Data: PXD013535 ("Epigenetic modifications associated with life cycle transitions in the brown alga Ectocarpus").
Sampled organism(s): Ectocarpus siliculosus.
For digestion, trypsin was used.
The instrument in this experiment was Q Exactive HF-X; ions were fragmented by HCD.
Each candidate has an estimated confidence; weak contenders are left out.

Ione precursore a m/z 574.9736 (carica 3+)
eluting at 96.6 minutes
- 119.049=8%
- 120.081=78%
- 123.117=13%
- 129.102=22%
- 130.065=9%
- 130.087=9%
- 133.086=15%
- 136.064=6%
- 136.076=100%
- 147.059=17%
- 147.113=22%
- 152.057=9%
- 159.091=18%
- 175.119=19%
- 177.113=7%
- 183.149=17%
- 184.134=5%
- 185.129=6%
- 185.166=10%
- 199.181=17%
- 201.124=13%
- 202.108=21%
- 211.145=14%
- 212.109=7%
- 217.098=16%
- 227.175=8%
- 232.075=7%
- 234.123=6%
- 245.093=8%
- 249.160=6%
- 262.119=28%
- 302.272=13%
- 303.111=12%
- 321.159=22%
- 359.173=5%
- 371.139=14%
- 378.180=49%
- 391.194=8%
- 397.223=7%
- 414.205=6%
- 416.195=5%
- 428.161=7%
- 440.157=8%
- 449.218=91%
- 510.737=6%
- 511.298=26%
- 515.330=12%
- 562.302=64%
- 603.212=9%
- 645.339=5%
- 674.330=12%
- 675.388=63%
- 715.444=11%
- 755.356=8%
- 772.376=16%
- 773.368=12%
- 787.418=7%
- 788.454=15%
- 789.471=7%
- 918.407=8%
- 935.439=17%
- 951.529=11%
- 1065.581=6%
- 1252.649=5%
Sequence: FNPLWNYLLIAGC(+71.04)K
Estimated confidence: 90%
Alternative assignments: -
Matched intensity: 69%; Bonds covered: 11 of 13; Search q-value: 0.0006; Protein: Proteasome subunit beta (Psb4, D8LRR1); Residues: 129-142; Measured neutral mass: 1721.899 Da
Peak labels:
y1+ 147.113
y2+ 321.159
y3+ 378.180
y4+ 449.218
y5+ 562.302
y6+ 675.388
y8+ 951.529
y9+ 1065.581
b2+ 262.119
b3+ 359.173
b6+ 772.376
b7+ 935.439
y1-H2O+ 129.102
y1-NH3+ 130.087
b2-NH3+ 245.093
b6-NH3+ 755.356
b7-NH3+ 918.407
a2+ 234.123
int. PL-CO 183.149
int. IA 185.129
int. LL-CO 199.181
int. PL 211.145
int. LL 227.175
int. GC(+71.04) 232.075
int. AGC(+71.04) 303.111
int. PLW 397.223
int. IAGC(+71.04) 416.195
int. PLWNY 674.330
int. PLWNYL 787.418
imm. F 120.081
imm. Y 136.076
imm. W 159.091